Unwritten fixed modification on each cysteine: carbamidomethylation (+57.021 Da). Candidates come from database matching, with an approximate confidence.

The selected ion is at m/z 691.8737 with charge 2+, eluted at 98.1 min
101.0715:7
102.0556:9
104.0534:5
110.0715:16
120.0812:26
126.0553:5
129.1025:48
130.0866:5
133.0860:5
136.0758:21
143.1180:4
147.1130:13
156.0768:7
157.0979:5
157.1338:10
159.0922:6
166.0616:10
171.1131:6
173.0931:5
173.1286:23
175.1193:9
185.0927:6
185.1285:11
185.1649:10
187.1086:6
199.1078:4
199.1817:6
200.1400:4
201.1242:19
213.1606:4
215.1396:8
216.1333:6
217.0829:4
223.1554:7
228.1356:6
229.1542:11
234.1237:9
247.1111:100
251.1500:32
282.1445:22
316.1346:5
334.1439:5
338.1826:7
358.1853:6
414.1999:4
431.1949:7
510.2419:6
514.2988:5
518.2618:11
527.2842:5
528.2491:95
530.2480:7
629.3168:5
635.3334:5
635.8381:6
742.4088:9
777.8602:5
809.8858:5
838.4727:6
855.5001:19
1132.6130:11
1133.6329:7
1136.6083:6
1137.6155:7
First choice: SKNALDLLPPSPM, 0.99
Chemical formula: C61H103N15O19S | Mass error: +3.8 ppm | Matched intensity: 39% | Neutral mass: 1381.733 Da | Residues whose order the peaks leave open: S1-K2, N3-L5, P12-M13
Peak labels: 104.0534 is immonium M | 199.1078 is b2-NH3 | 216.1333 is b2 | 247.1111 is y2 | 282.1445 is int PPS | 316.1346 is y3-H2O | 334.1439 is y3 | 414.1999 is int NALD | 431.1949 is y4 | 510.2419 is y5-H2O | 514.2988 is b5 | 528.2491 is y5 | 629.3168 is b6 | 742.4088 is b7 | 838.4727 is b8-NH3 | 855.5001 is b8

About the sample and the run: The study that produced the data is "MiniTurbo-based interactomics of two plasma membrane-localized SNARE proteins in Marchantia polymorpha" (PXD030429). Organism(s): Marchantia polymorpha. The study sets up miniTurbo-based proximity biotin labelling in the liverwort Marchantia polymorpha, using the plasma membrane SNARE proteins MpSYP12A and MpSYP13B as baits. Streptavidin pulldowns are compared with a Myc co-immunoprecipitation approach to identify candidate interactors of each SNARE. The protease here was trypsin. How were the spectra acquired? On Q Exactive, using HCD.